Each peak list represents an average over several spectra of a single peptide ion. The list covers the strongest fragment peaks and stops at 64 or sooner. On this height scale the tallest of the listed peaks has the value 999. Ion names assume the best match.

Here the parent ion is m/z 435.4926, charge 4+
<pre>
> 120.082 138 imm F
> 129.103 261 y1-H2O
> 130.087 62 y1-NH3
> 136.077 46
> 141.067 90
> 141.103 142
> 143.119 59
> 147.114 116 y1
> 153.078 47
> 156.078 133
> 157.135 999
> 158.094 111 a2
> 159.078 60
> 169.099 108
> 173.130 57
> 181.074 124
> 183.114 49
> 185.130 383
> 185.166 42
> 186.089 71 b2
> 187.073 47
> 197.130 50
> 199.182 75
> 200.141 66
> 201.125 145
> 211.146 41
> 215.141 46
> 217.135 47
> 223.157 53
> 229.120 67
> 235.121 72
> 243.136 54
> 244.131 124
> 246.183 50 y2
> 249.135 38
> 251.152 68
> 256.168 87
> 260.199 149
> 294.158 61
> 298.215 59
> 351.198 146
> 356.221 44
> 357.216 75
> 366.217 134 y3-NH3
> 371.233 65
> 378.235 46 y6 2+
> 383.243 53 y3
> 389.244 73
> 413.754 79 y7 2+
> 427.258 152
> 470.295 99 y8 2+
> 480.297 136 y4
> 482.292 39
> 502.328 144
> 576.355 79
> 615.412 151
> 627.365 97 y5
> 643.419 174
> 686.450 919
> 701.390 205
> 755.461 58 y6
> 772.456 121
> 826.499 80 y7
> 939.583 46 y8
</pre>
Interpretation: NAGELDTVLAKFPHVK
Probability: 99%
Elemental formula: C79H127N21O23
Monoisotopic mass: 1737.9414 Da
Explained intensity: 21%
Protein: 3',5'-cyclic adenosine monophosphate phosphodiesterase CpdA (cpdA, P0AEW4)
Residues: 182-197
Organism: Escherichia coli

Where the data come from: Sample source (organism): Escherichia coli. Fragmentation method: HCD.